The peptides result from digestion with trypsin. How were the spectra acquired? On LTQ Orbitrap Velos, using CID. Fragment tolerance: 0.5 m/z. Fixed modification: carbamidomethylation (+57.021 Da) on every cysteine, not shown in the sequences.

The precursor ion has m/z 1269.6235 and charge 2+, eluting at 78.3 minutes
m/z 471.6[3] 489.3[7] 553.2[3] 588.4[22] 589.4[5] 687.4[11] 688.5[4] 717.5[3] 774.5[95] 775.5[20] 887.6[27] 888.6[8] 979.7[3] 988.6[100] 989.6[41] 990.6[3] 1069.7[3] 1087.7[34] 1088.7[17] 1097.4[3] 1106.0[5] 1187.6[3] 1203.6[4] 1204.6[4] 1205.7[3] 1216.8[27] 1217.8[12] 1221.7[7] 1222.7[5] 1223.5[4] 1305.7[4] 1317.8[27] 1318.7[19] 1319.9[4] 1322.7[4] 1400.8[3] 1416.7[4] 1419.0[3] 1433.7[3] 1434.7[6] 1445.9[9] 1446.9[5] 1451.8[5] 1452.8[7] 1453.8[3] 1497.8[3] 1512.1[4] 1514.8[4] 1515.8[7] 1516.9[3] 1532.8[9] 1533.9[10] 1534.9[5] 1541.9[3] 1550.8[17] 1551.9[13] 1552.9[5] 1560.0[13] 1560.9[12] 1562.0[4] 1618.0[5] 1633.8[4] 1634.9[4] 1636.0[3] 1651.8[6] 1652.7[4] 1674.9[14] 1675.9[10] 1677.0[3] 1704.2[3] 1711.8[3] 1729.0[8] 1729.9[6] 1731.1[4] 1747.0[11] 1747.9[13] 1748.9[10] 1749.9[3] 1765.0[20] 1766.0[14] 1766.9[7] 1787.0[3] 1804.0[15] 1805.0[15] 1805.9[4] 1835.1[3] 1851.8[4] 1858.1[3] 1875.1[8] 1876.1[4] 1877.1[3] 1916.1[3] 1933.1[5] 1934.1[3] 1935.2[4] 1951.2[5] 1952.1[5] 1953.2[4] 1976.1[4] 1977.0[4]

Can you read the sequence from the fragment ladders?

The precursor at m/z 1269.6235 with charge 2+ has a neutral mass of 2537.232 Da.

For the y series, read from the C-terminus and start from water plus a proton (19.018):
y(n) 489.3: +470.3 = an unresolved gap
y(n) 588.4: +99.1 = V
y(n) 687.4: +99.0 = V
y(n) 774.5: +87.1 = S
y(n) 887.6: +113.1 = L/I
y(n) 988.6: +101.0 = T
y(n) 1087.7: +99.1 = V
y(n) 1216.8: +129.1 = E
y(n) 1317.8: +101.0 = T
y(n) 1445.9: +128.1 = K/Q
y(n) 1560.0: +114.1 = N
y(n) 1674.9: +114.9 = D
y(n) 1804.0: +129.1 = E
y(n) 1875.1: +71.1 = A
y(n) 1976.1: +101.0 = T
Remaining mass between the last y ion and MH+: 562.1 = an unresolved gap

Take a proton (1.007) as the start and read the b series from the N-terminus:
b(n) 1221.7: +1220.7 = an unresolved gap
b(n) 1322.7: +101.0 = T
b(n) 1451.8: +129.1 = E
b(n) 1550.8: +99.0 = V
b(n) 1651.8: +101.0 = T
b(n) 1765.0: +113.2 = L/I
b(n) 1851.8: +86.8 = S

Result: [562.1 Da]TAEDN(K/Q)TEVTLSVV[470.3 Da], incomplete where a mass is shown. Mass does not tell L from I, so L stands for either.

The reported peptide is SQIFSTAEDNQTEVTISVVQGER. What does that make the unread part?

- SQIFS: calculated 562.275, observed 562.1
- QGER: calculated 470.224, observed 470.3
Its calculated mass is 2537.225 Da, and the precursor gives 2537.232.

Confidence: very high
Labelled peaks: y4 = 489.3; y5 = 588.4; y5 M+1 = 589.4; y6 = 687.4; y6 M+1 = 688.5; b7-H2O = 717.5; y7 = 774.5; y7 M+1 = 775.5; y8 = 887.6; y8 M+1 = 888.6; y9 = 988.6; y9 M+1 = 989.6; y10-H2O = 1069.7; y10 = 1087.7; y10 M+1 = 1088.7; b11-H2O = 1203.6; y11 = 1216.8; y11 M+1 = 1217.8; b11 = 1221.7; b11 M+1 = 1222.7; b12-NH3 = 1305.7; y12 = 1317.8; y12 M+1 = 1318.7; b12 = 1322.7; b13-H2O = 1433.7; b13-NH3 = 1434.7; y13 = 1445.9; y13 M+1 = 1446.9; b13 = 1451.8; b14-H2O = 1532.8; b14-NH3 = 1533.9; b14-NH3 M+1 = 1534.9; y14-H2O = 1541.9; b14 = 1550.8; b14 M+1 = 1551.9; y14 = 1560.0; y14 M+1 = 1560.9; b15-H2O = 1633.8; b15 = 1651.8; b15 M+1 = 1652.7; y15 = 1674.9; y15 M+1 = 1675.9; b16-H2O = 1747.0; b16-NH3 = 1747.9; b16-NH3 M+1 = 1748.9; b16 = 1765.0; b16 M+1 = 1766.0; y16-NH3 = 1787.0; y16 = 1804.0; y16 M+1 = 1805.0; b17 = 1851.8; y17 = 1875.1; y17 M+1 = 1876.1; y18 = 1976.1; y18 M+1 = 1977.0